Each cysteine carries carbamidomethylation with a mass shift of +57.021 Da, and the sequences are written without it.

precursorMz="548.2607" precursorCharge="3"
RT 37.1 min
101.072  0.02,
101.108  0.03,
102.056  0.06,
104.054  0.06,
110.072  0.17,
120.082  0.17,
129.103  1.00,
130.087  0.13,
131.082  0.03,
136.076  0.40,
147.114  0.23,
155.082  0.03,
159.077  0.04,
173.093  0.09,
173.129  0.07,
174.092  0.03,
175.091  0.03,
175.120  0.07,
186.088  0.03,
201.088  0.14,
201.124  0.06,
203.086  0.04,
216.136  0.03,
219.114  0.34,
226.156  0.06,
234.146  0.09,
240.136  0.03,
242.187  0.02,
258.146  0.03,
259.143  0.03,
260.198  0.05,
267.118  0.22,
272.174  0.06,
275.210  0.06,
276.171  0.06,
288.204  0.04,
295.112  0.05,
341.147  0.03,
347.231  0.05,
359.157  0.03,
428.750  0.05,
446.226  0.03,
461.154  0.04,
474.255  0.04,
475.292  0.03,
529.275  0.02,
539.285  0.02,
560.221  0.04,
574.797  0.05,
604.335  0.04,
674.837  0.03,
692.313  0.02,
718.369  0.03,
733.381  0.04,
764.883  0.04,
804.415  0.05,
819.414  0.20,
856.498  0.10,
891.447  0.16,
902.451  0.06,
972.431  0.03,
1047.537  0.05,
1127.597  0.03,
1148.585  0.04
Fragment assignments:
- y1-H2O, 129.103
- Y immonium, 136.076
- y1, 147.114
- a2, 267.118
- y8, 891.447
- y1-NH3, 130.087
- E immonium, 102.056
- M immonium, 104.054
- y2, 275.210
- y7, 804.415
- y10, 1047.537
- b2, 295.112
- y11(2+), 574.797
- y5, 604.335
- y6, 733.381
- y11, 1148.585
- y8(2+), 446.226
- internal TGV, 258.146
- y13(2+), 674.837
- y4, 475.292
- internal AETG, 359.157
- K immonium, 101.108
- internal TGV-H2O, 240.136
Matches:
#1 YMAETGVSAEEAEKK, probability 99%
Modified residues: none
Chemical formula: C69H111N17O27S
Calculated mass: 1641.7556 Da
Error: +2.8 ppm
Backbone bonds with an ion: 10 of 14
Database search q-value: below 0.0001
Protein match: Glycerol-3-phosphate dehydrogenase [NAD(+)] (GPD1, Q59XU9)
Protein positions: 333-347

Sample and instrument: Organism: Candida albicans. The sample: material: isolated mitochondria; extract: FASP trypsin digest. Digested with trypsin. Acquired on LTQ Orbitrap Elite with HCD.